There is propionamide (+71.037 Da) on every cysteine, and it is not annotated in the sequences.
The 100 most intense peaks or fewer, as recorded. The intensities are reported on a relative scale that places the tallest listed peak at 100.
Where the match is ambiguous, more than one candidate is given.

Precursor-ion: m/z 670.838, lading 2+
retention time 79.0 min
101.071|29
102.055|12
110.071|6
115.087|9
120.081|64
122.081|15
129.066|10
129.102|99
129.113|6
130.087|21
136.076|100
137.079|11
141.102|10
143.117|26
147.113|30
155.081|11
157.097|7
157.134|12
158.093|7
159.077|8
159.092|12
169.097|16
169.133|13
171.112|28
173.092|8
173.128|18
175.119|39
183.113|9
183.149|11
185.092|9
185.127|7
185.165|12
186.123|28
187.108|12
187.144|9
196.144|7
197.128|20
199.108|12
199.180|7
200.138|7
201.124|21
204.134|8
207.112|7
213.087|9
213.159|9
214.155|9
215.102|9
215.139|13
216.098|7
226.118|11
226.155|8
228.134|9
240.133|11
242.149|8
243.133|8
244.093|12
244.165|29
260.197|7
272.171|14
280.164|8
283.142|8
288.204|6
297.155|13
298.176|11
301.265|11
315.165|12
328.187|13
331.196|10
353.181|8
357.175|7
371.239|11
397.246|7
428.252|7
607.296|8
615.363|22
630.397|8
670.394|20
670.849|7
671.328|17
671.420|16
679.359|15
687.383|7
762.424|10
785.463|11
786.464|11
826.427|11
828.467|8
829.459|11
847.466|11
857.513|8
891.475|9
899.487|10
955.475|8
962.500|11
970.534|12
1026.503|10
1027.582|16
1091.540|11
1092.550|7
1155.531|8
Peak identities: y1 = 175.119 | y5 = 679.359 | y6 = 826.427 | y7 = 955.475 | y8 = 1026.503 | b2 = 186.123 | b3 = 315.165 | y1-NH3 = 158.093 | y5-CH4SO = 615.363 | y6-CH4SO = 762.424 | y7-CH4SO = 891.475 | b2-NH3 = 169.097 | b3-H2O = 297.155 | E immonium = 102.055 | F immonium = 120.081 | R immonium = 129.113
Candidate sequences: {"GKEAEFPLFM(ox)R": "99%"}
Modified residues: oxidation on M10 | Formula: C61H93N15O17S | Monoisotopic mass: 1339.6595 Da | Intensity explained: 20% | Bond coverage: 6 of 10

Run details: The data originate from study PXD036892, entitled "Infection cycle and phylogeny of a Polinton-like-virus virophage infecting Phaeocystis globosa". The sample: method: Q Exactive HF. Digestion of the proteins employed trypsin. Fragmentation method: HCD.